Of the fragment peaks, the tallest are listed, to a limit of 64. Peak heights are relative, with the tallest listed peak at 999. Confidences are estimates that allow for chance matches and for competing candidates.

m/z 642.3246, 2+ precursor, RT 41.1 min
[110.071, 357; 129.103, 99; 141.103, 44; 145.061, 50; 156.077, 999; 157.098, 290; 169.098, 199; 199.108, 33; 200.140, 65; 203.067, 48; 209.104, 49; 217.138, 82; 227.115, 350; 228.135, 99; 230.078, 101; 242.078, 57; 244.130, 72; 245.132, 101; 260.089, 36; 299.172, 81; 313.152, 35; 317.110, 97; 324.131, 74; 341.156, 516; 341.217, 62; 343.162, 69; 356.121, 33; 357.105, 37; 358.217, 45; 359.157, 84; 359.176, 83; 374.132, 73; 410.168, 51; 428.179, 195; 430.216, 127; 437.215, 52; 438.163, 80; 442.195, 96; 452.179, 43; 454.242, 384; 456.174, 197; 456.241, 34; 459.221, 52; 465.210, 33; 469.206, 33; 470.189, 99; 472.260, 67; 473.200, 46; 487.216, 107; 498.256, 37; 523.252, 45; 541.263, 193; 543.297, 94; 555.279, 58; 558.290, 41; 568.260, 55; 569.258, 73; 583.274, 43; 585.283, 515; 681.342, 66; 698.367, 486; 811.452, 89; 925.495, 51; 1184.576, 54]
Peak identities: 156.077 = y1 +H, 227.115 = y2 +A, 341.156 = y3 +N, 454.242 = y4 +I, 585.283 = y5 +M, 698.367 = y6 +L, 811.452 = y7 +L, 925.495 = y8 +N, 1184.576 = y11 +GSD, 157.098 = b2 +VG, 244.130 = b3 +S, 359.157 = b4 +D, 473.200 = b5 +N, 209.104 = y2-H2O, 324.131 = y3-NH3, 437.215 = y4-NH3, 568.260 = y5-NH3, 681.342 = y6-NH3, 555.279 = y10-H2O++, 456.174 = b5-NH3, 569.258 = b6-NH3, 129.103 = a2, 145.061 = int. GS, 200.140 = int. NL-CO, 203.067 = int. SD, 217.138 = int. LM-CO, 228.135 = int. NL, 230.078 = int. DN, 242.078 = int. GSD-H2O, 245.132 = int. LM, 260.089 = int. GSD, 299.172 = int. INA, 317.110 = int. SDN, 341.217 = int. NLL, 343.162 = int. DNL, 358.217 = int. LLM, 359.176 = int. MIN, 374.132 = int. GSDN, 430.216 = int. MINA, 472.260 = int. NLLM, 110.071 = imm. H
Peptide call: VGSDNLLMINAH
Assignment confidence: 99%
Chemical formula: C54H90N16O18S | Calculated monoisotopic mass: 1282.6340 Da | Error: +0.5 ppm | Matched intensity: 79% | Backbone bonds with an ion: 11 of 11 | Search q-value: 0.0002 | Neutral mass: 1282.635 Da | Peptide ends: one end was not made by the enzyme | Residues the ladder does not order: none

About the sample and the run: Enzyme: trypsin. Which fragmentation method? HCD.